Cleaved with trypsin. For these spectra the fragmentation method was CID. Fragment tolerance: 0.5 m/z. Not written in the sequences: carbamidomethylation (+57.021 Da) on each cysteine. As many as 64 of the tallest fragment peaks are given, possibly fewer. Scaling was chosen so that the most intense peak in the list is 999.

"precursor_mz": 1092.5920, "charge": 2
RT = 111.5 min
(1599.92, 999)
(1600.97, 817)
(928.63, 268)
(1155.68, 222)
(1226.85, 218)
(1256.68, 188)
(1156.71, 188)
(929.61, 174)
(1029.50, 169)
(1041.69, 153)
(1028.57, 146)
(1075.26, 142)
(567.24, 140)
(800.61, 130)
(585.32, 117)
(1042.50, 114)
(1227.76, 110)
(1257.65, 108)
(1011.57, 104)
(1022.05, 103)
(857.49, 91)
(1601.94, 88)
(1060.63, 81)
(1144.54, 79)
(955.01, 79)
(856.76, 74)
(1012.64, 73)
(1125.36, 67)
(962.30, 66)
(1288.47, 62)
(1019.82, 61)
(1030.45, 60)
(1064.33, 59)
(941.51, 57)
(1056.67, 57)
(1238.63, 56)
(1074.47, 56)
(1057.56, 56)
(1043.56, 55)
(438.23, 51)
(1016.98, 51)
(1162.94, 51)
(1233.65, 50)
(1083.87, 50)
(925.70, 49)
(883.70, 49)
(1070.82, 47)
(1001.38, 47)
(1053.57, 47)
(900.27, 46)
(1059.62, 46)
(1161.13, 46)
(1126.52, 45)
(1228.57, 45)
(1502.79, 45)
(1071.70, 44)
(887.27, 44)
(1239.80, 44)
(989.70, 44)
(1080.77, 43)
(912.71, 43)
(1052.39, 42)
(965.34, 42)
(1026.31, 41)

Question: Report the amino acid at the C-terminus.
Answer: K, that is, lysine.

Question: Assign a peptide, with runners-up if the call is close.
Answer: AALESLPEFANLPVEELITK (0.99)

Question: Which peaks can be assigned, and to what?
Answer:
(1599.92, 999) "y(14)"
(1600.97, 817) "y(14) iso1"
(928.63, 268) "y(8)"
(1155.68, 222) "y(10)"
(1226.85, 218) "y(11)"
(1256.68, 188) "b(12)"
(1156.71, 188) "y(10) iso1"
(929.61, 174) "y(8) iso1"
(1029.50, 169) "b(10)"
(1041.69, 153) "y(9)"
(1028.57, 146) "?"
(1075.26, 142) "?"
(567.24, 140) "b(6)-H2O"
(800.61, 130) "y(14) 2+"
(585.32, 117) "b(6)"
(1042.50, 114) "y(9) iso1"
(1227.76, 110) "y(11) iso1"
(1257.65, 108) "b(12) iso1"
(1011.57, 104) "b(10)-H2O"
(1022.05, 103) "y(18) 2+"
(857.49, 91) "?"
(1601.94, 88) "?"
(1060.63, 81) "?"
(1144.54, 79) "?"
(955.01, 79) "?"
(856.76, 74) "?"
(1012.64, 73) "b(10)-H2O iso1"
(1125.36, 67) "?"
(962.30, 66) "?"
(1288.47, 62) "?"
(1019.82, 61) "?"
(1030.45, 60) "b(10) iso1"
(1064.33, 59) "?"
(941.51, 57) "b(9)-NH3"
(1056.67, 57) "?"
(1238.63, 56) "b(12)-H2O"
(1074.47, 56) "?"
(1057.56, 56) "?"
(1043.56, 55) "?"
(438.23, 51) "?"
(1016.98, 51) "?"
(1162.94, 51) "?"
(1233.65, 50) "?"
(1083.87, 50) "?"
(925.70, 49) "?"
(883.70, 49) "?"
(1070.82, 47) "?"
(1001.38, 47) "?"
(1053.57, 47) "?"
(900.27, 46) "?"
(1059.62, 46) "?"
(1161.13, 46) "?"
(1126.52, 45) "?"
(1228.57, 45) "?"
(1502.79, 45) "y(13)"
(1071.70, 44) "?"
(887.27, 44) "?"
(1239.80, 44) "?"
(989.70, 44) "?"
(1080.77, 43) "?"
(912.71, 43) "?"
(1052.39, 42) "?"
(965.34, 42) "?"
(1026.31, 41) "?"

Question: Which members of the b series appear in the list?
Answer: b6, b10 and b12.